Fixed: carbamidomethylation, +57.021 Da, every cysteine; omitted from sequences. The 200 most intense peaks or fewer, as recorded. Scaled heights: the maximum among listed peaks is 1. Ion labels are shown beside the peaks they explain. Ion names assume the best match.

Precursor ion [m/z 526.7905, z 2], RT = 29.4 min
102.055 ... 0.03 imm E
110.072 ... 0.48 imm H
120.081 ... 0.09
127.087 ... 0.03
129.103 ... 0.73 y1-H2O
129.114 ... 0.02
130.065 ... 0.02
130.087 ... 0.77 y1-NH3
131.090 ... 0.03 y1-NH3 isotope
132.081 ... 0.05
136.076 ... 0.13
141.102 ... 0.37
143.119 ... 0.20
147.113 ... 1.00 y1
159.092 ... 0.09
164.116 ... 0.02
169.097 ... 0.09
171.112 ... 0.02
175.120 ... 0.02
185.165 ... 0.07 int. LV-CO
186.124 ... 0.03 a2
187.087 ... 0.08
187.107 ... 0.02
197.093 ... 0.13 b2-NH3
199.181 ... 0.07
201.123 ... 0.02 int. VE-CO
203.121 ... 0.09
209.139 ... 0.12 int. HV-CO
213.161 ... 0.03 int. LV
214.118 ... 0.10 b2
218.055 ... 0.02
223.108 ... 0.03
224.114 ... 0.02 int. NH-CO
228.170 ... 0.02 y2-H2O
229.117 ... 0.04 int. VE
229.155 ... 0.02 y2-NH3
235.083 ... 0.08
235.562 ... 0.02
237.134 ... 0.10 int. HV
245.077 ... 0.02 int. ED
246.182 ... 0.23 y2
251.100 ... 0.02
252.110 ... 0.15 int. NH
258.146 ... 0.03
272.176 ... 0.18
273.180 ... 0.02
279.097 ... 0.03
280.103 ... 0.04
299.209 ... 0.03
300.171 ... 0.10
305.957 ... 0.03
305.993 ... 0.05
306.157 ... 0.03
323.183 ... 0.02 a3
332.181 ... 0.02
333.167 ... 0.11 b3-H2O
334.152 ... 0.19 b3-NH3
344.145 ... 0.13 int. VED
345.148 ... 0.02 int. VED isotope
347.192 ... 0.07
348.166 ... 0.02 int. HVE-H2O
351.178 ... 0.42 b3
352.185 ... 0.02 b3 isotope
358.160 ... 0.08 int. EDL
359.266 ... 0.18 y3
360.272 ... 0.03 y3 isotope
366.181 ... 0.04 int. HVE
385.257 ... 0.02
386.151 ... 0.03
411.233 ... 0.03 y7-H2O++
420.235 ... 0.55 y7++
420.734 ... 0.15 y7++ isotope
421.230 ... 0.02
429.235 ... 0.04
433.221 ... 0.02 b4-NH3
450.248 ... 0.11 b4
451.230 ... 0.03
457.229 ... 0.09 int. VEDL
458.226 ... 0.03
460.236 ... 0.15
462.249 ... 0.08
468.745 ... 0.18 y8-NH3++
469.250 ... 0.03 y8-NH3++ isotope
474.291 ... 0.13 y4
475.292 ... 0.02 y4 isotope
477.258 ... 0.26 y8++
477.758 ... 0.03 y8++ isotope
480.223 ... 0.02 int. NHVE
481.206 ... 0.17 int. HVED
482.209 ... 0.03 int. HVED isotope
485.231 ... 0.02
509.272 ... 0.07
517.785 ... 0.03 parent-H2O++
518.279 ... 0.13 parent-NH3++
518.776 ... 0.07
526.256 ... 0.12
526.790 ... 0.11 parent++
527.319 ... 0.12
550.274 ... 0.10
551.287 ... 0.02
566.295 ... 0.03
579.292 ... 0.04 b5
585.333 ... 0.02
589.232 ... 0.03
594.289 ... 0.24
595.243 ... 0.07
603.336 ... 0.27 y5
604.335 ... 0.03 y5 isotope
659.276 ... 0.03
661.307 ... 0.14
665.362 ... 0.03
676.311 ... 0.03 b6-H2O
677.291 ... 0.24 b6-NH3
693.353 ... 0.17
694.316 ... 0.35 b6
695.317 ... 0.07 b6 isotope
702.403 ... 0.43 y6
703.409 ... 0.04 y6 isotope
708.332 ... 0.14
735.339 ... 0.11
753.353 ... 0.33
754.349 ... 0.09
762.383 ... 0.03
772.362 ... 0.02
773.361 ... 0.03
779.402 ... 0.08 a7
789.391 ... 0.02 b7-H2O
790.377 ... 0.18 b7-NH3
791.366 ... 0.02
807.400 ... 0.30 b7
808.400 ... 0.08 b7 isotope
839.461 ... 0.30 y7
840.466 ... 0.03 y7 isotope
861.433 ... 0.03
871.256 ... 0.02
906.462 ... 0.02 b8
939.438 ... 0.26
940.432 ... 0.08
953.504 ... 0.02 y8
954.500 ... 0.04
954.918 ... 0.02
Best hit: VNHVEDLVK
Match probability: 99%
Monoisotopic mass: 1051.5662 Da | Bonds covered: 8 of 8 | Species: Clostridioides difficile | Measured neutral mass: 1051.566 Da | Specificity: one end was not made by the enzyme | Order taken from the database: none

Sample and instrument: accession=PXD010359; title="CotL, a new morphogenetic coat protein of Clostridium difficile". The sample originates from Clostridioides difficile 630. Sample details: strain: 630; material: spores; extract: total spore proteins, urea 8 M. The protease here was trypsin. Spectra were acquired by HCD fragmentation; the instrument was Q Exactive HF.